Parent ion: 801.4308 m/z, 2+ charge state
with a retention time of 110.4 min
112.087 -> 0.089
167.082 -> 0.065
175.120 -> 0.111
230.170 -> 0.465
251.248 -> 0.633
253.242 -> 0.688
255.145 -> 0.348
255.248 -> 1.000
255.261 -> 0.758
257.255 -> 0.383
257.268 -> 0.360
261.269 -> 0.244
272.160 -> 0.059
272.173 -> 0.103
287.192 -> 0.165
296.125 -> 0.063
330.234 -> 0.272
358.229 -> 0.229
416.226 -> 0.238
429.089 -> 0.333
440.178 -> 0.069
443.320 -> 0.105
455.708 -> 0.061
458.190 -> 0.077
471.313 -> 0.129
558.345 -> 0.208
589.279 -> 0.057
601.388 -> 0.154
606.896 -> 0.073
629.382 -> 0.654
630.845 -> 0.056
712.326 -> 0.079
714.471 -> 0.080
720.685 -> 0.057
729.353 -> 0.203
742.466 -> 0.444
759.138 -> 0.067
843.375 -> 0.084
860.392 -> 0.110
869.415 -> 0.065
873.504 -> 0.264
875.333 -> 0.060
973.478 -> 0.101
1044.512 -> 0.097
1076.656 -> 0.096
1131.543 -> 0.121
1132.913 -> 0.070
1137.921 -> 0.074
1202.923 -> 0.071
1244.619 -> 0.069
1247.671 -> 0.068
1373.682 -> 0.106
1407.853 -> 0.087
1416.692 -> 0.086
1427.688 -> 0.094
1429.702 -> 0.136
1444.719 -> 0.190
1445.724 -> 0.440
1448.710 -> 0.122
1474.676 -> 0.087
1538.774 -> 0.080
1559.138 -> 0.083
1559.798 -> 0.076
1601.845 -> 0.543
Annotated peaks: 112.087 imm R-NH3; 175.120 y1+; 230.170 whole tag; 255.145 y2-NH3+; 272.160 internal-ALS; 272.173 y2+; 287.192 b1+; 330.234 a2+; 358.229 b2+; 416.226 y4+; 443.320 a3+; 458.190 internal-PSEGS; 471.313 b3+; 558.345 b4+; 601.388 a5+; 629.382 b5+; 712.326 y7-NH3+; 714.471 a6+; 729.353 y7+; 742.466 b6+; 843.375 y8-NH3+; 860.392 y8+; 873.504 b7+; 973.478 y9+; 1044.512 y10+; 1131.543 y11+; 1244.619 y12+; 1601.845 p+
ID: [TMT6plex]-GALSAIMPSEGSPR
Match confidence: very high
PTMs: a TMT 6/10/11-plex tag on the N-terminus | Precursor error: +1.5 ppm | Intensity explained: 44% | Cleavages seen: 10 of 13 | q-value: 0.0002 | Precursor neutral mass: 1600.847 Da

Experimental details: The sample was prepared from Cyprinodon variegatus. Digestion of the proteins employed trypsin. Instrument = LTQ Orbitrap Elite.